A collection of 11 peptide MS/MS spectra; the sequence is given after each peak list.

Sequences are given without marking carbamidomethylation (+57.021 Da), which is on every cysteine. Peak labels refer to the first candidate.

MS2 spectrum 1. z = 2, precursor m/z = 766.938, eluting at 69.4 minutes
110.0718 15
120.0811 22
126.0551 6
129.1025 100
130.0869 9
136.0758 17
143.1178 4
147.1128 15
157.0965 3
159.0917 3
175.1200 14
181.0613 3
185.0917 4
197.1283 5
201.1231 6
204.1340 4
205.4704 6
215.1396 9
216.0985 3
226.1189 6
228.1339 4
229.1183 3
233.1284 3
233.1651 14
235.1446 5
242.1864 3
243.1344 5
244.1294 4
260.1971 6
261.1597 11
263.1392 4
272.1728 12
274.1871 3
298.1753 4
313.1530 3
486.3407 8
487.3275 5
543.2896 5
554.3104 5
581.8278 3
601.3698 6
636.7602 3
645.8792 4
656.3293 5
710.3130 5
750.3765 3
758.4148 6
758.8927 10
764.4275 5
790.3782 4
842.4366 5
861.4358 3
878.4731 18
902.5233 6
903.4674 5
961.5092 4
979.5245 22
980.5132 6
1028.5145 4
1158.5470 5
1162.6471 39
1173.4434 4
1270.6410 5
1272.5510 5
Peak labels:
y1: 147.1128
y2: 260.1971
y4: 487.3275
y9: 902.5233
y11: 1162.6471
y11(2+): 581.8278
y12(2+): 645.8792
b2: 243.1344
y1-H2O: 129.1025
y1-NH3: 130.0869
y2-H2O: 242.1864
a2: 215.1396
imm Y: 136.0758
Top candidate: ELKPYGSSAINILK [90%]
Formula: C70H117N17O21; Bond coverage: 6 of 13; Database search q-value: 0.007; Protein: Ankyrin repeat domain-containing protein 11 (ANKRD11, Q6UB99)

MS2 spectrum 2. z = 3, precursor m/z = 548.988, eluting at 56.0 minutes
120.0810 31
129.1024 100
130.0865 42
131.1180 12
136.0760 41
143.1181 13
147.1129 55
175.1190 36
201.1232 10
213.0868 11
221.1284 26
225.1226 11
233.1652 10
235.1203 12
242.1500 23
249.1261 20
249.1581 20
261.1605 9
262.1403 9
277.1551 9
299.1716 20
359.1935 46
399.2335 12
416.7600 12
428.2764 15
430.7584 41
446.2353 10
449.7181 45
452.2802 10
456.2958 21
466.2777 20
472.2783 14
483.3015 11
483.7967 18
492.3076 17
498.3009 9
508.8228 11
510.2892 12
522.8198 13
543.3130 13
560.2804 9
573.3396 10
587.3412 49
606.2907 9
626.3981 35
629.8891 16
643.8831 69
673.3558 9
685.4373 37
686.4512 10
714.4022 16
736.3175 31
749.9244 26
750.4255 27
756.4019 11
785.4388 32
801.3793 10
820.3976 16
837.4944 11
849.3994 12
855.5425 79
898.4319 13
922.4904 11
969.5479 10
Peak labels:
y1: 147.1129
y2: 262.1403
y3: 359.1935
y4: 472.2783
y6: 714.4022
y7: 785.4388
y8: 922.4904
b3: 399.2335
b4: 498.3009
b5: 626.3981
b7(2+): 430.7584
b8(2+): 466.2777
b9(2+): 522.8198
b10(2+): 587.3412
b11(2+): 643.8831
b13(2+): 749.9244
y1-H2O: 129.1024
y1-NH3: 130.0865
prec-NH3(3+): 543.3130
b13(2+) 13C: 750.4255
Top candidate: RLEVKPHALELPDK [99%]
Formula: C74H125N21O21; Bond coverage: 11 of 13; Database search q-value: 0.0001; Protein: Ribosomal protein uL30-like (RPL7L1, Q6DKI1)

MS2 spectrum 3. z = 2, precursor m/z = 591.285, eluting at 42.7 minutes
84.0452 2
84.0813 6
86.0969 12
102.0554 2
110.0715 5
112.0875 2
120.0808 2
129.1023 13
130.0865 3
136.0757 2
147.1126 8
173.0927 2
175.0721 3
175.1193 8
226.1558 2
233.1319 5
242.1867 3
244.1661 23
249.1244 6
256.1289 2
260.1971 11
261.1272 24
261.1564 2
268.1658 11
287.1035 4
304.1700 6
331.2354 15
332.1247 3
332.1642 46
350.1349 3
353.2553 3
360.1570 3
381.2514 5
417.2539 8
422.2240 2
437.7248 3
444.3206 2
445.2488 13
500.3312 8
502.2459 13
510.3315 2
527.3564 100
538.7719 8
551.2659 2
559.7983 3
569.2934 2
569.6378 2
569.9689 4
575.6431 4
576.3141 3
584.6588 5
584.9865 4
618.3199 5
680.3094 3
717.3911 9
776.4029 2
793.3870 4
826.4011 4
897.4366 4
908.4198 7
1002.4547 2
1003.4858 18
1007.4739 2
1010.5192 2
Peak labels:
y1: 147.1126
y4: 422.2240
y5: 551.2659
y6: 680.3094
y7: 793.3870
y8: 908.4198
b2: 175.0721
b5: 502.2459
y1-H2O: 129.1023
y1-NH3: 130.0865
b3-H2O: 256.1289
imm E-H2O: 84.0452
imm K-NH3: 84.0813
imm L/I: 86.0969
imm E: 102.0554
Top candidate: SSVDLEESSTK [90%]
Formula: C47H80N12O23; Bond coverage: 7 of 10; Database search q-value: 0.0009; Protein: Biorientation of chromosomes in cell division protein 1-like 1 (BOD1L1, Q8NFC6)

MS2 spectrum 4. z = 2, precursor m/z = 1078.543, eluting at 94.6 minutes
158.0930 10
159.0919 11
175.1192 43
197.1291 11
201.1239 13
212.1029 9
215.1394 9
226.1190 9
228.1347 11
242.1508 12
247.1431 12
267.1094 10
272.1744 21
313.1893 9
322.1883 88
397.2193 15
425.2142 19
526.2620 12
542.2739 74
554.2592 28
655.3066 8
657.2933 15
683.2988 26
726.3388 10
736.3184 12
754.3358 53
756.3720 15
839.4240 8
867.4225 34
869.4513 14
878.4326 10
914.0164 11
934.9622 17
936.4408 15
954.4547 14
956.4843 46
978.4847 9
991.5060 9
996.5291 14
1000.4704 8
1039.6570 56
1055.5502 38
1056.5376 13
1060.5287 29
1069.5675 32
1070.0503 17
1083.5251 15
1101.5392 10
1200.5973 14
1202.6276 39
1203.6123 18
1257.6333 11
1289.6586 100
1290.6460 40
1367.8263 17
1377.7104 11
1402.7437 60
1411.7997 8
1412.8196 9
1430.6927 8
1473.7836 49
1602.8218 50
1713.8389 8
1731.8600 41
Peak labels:
y1: 175.1192
y2: 322.1883
y4: 542.2739
y5: 657.2933
y6: 756.3720
y7: 869.4513
y8: 956.4843
y9: 1055.5502
y10: 1202.6276
y11: 1289.6586
y12: 1402.7437
y13: 1473.7836
y14: 1602.8218
y15: 1731.8600
y16(2+): 934.9622
y17(2+): 978.4847
b2: 201.1239
b4: 425.2142
b5: 554.2592
b6: 683.2988
b7: 754.3358
b8: 867.4225
b9: 954.4547
b10: 1101.5392
b11: 1200.5973
y1-NH3: 158.0930
y15-H2O: 1713.8389
b7-H2O: 736.3184
b9-H2O: 936.4408
b10-H2O: 1083.5251
a4: 397.2193
a5: 526.2620
a6: 655.3066
a7: 726.3388
a8: 839.4240
FV internal: 247.1431
HE internal: 267.1094
Top candidate: LSSHEEALSFVSLVDGYFR [99%]
Formula: C98H146N24O31; Bond coverage: 16 of 18; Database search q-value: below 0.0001; Protein: Tyrosine-protein kinase JAK1 (JAK1, P23458)

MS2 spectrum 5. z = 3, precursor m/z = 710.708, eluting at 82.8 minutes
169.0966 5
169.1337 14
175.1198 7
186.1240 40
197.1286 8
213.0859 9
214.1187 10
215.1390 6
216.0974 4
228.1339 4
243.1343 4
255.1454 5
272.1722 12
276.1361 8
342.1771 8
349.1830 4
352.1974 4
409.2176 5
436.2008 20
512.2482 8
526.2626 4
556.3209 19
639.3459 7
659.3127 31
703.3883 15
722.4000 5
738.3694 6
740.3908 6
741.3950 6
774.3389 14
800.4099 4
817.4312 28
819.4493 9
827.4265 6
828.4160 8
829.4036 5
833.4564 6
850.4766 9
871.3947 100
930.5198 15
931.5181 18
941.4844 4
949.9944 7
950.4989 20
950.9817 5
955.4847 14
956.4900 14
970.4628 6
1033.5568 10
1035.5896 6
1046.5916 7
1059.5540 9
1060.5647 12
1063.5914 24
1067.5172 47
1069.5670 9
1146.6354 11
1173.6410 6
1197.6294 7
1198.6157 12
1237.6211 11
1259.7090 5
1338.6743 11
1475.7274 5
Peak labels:
y1: 175.1198
y3: 349.1830
y4: 512.2482
y5: 659.3127
y6: 774.3389
y7: 871.3947
y7(2+): 436.2008
y8: 970.4628
y9: 1067.5172
y11: 1237.6211
y12: 1338.6743
y13: 1475.7274
y13(2+): 738.3694
b2: 214.1187
b3: 342.1771
b9: 950.4989
b10: 1063.5914
b12: 1259.7090
y17-H2O(2+): 949.9944
a2: 186.1240
a10: 1035.5896
PV-CO internal: 169.1337
PV internal: 197.1286
PD internal: 213.0859
TL internal: 215.1390
VQ internal: 228.1339
TLH internal: 352.1974
LHTG internal: 409.2176
Top candidate: NVQVTLHTGLPVPDFYSSR [99%]
Formula: C96H148N26O29; Bond coverage: 14 of 18; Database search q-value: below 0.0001; Protein: E3 ubiquitin-protein ligase TRIM9 (TRIM9, Q9C026)

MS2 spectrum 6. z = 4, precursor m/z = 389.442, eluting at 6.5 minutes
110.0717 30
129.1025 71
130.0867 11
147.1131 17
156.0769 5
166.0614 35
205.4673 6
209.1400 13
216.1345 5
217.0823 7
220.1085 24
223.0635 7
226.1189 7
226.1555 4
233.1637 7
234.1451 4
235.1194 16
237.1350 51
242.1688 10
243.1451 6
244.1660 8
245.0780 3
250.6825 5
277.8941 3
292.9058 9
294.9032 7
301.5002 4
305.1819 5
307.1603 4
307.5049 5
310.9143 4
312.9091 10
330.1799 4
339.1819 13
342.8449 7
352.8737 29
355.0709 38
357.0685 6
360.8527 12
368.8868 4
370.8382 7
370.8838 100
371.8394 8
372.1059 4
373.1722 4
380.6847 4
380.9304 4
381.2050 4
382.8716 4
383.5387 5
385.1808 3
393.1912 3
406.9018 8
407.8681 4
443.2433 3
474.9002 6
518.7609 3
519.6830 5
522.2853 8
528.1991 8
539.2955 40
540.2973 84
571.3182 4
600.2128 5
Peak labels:
y1: 147.1131
y2: 244.1660
y4(2+): 250.6825
b3: 373.1722
b9(2+): 528.1991
y1-H2O: 129.1025
y1-NH3: 130.0867
y2-H2O: 226.1555
y4-NH3(2+): 242.1688
y9-NH3(2+): 518.7609
b2-H2O: 226.1189
b5-NH3: 600.2128
b9-NH3(2+): 519.6830
a2: 216.1345
prec-NH3(4+): 385.1808
imm H: 110.0717
Top candidate: KDEEDEHGDKKPK [90%]
Formula: C64H103N19O26; Bond coverage: 4 of 12; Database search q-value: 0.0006; Protein: Probable ATP-dependent RNA helicase DDX23 (DDX23, Q9BUQ8)

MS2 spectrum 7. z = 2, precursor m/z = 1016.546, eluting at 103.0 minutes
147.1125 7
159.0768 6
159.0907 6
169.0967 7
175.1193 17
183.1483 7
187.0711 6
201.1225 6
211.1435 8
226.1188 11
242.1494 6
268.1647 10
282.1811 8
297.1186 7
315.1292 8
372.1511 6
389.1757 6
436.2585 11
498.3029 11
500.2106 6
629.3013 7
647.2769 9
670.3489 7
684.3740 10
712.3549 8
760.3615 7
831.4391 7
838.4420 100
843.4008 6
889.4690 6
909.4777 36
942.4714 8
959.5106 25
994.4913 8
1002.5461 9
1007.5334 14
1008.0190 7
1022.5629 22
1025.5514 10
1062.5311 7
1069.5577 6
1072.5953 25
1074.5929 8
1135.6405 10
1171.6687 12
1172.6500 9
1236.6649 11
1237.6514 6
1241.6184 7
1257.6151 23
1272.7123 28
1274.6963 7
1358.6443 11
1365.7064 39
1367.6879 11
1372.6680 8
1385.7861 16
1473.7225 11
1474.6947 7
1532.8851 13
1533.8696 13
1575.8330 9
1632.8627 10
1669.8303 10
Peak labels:
y1: 147.1125
y4: 498.3029
y5: 684.3740
y6: 831.4391
y8: 959.5106
y9: 1072.5953
y10: 1171.6687
y11: 1272.7123
y12: 1385.7861
b2: 187.0711
b3: 315.1292
b4: 372.1511
b5: 500.2106
b6: 647.2769
b7: 760.3615
b3-H2O: 297.1186
b8-H2O: 843.4008
b9-H2O: 942.4714
a2: 159.0768
prec-H2O(2+): 1007.5334
prec-NH3(2+): 1008.0190
IGA internal: 242.1494
imm W: 159.0907
Top candidate: DAQGQFLTVIGAFWHLTK [99%]
Formula: C96H142N24O25; Bond coverage: 13 of 17; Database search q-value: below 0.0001; Protein: Serine-protein kinase ATM (ATM, Q13315)

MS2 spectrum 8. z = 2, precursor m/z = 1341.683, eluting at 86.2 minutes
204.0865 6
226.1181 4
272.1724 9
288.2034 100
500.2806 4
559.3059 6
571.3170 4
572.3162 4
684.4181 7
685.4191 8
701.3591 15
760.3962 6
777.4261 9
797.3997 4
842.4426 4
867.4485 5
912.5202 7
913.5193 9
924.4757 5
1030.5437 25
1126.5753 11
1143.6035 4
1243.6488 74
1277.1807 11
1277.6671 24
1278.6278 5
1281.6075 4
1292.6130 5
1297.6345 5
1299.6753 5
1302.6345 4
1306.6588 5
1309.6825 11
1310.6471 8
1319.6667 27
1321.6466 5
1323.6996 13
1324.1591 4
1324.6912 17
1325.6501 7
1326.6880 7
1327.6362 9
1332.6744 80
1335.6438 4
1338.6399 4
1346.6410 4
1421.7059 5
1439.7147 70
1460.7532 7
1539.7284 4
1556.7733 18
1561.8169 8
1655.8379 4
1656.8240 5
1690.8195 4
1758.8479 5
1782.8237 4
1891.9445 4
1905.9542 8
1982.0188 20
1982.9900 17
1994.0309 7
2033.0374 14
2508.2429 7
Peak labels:
y2: 288.2034
y7: 777.4261
y11: 1243.6488
y14: 1556.7733
y15: 1655.8379
y19: 1982.0188
y24(2+): 1277.1807
b6: 701.3591
b11: 1126.5753
b13: 1324.6912
b14: 1439.7147
b17: 1758.8479
b18: 1905.9542
b24: 2508.2429
y7-NH3: 760.3962
y14-NH3: 1539.7284
b13-H2O: 1306.6588
b14-H2O: 1421.7059
prec-H2O(2+): 1332.6744
PGA internal: 226.1181
Top candidate: ETVSQRPGATVPTDFATFPSSAFLR [90%]
Formula: C120H184N32O38; Bond coverage: 10 of 24; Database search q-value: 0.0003; Protein: Dynactin subunit 1 (DCTN1, Q14203)

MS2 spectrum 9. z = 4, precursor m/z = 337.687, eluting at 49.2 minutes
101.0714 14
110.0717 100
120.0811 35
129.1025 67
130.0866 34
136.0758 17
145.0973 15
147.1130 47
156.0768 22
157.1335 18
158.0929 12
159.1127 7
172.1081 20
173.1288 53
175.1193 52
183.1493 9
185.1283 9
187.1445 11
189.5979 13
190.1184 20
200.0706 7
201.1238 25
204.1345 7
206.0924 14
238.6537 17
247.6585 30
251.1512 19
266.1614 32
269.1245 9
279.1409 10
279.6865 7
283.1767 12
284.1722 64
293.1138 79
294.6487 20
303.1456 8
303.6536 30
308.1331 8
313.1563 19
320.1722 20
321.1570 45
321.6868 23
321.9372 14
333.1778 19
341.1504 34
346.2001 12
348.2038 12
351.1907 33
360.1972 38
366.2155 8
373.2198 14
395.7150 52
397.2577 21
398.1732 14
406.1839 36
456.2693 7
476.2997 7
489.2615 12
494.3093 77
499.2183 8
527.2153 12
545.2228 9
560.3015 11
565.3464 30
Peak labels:
y1: 147.1130
y2: 284.1722
y3: 397.2577
y4: 494.3093
y4(2+): 247.6585
y5: 565.3464
y5(2+): 283.1767
y1-H2O: 129.1025
y1-NH3: 130.0866
y2-H2O: 266.1614
y4-H2O: 476.2997
b3-CH4SO: 269.1245
b4-CH4SO: 406.1839
prec-CH4SO(4+): 321.6868
PIH internal: 348.2038
imm Q: 101.0714
imm H: 110.0717
prec-CH4SO(4+) 13C: 321.9372
Top candidate: M[Oxidation]GQHISLAPIHK [90%]
Formula: C59H98N18O16S; Bond coverage: 5 of 11; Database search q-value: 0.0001; Protein: CDK-activating kinase assembly factor MAT1 (MNAT1, P51948)

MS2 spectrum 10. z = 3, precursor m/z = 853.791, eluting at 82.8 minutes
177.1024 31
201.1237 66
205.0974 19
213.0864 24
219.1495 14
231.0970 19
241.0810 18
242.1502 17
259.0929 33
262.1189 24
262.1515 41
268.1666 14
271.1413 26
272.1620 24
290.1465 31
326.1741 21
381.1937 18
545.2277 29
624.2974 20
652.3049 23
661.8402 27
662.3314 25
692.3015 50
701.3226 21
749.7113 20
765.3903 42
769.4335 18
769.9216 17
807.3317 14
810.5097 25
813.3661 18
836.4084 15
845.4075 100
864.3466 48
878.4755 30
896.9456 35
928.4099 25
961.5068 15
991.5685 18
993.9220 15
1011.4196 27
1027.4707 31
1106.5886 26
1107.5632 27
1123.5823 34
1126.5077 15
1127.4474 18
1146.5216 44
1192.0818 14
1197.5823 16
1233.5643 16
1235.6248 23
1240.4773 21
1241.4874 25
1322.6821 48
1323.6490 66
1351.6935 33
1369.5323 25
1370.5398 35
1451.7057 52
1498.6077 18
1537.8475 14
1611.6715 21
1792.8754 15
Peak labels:
y2: 262.1515
y8: 928.4099
y9: 1027.4707
y11: 1197.5823
y17: 1792.8754
y17(2+): 896.9456
y21(2+): 1123.5823
b2: 201.1237
y5-H2O: 545.2277
Top candidate: SLIPDIKPLAGQEAVVDLHADDSR [90%]
Formula: C111H183N31O38; Bond coverage: 7 of 23; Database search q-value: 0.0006; Protein: Apoptotic chromatin condensation inducer in the nucleus (ACIN1, Q9UKV3)

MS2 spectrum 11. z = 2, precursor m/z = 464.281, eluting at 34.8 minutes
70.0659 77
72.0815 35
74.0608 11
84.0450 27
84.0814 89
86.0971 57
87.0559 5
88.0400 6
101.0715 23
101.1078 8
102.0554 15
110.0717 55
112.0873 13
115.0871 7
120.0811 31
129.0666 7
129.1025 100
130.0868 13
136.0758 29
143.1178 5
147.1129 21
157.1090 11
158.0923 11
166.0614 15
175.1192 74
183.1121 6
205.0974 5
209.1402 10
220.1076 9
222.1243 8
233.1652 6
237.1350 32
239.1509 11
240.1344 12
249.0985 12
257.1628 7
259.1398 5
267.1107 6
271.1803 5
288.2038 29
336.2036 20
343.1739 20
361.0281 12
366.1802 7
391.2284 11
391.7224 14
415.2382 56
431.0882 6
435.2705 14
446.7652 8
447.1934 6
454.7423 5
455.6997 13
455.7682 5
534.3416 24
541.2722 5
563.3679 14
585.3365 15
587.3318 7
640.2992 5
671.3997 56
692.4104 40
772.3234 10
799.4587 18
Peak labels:
y1: 175.1192
y2: 288.2038
y3: 435.2705
y4: 534.3416
y5: 671.3997
y5(2+): 336.2036
y6: 799.4587
b2: 257.1628
y1-H2O: 157.1090
y1-NH3: 158.0923
y2-NH3: 271.1803
y6-NH3(2+): 391.7224
b2-H2O: 239.1509
b2-NH3: 240.1344
a1: 101.1078
prec-NH3(2+): 455.7682
imm V: 72.0815
imm Q-NH3: 84.0450
imm K-NH3: 84.0814
imm L/I: 86.0971
imm Q: 101.0715
imm H: 110.0717
imm R-NH3: 112.0873
imm F: 120.0811
Top candidate: KQHVFLR [99%]
Formula: C43H70N14O9; Bond coverage: 6 of 6; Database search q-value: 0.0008; Protein: Inositol 1,4,5-trisphosphate-gated calcium channel ITPR1 (ITPR1, Q14643)

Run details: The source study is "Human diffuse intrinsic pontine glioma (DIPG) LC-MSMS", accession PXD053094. Sample organism: Homo sapiens. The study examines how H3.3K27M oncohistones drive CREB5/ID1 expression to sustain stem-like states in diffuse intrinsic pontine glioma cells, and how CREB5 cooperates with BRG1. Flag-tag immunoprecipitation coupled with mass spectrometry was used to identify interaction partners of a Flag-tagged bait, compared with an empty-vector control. Conditions of this sample: material: anti-Flag immunoprecipitate from whole-cell lysate; extract: Flag affinity pull-down, SDS-PAGE gel bands. Peptides were produced with trypsin as the protease. Acquisition details: instrument Q Exactive HF, fragmentation HCD.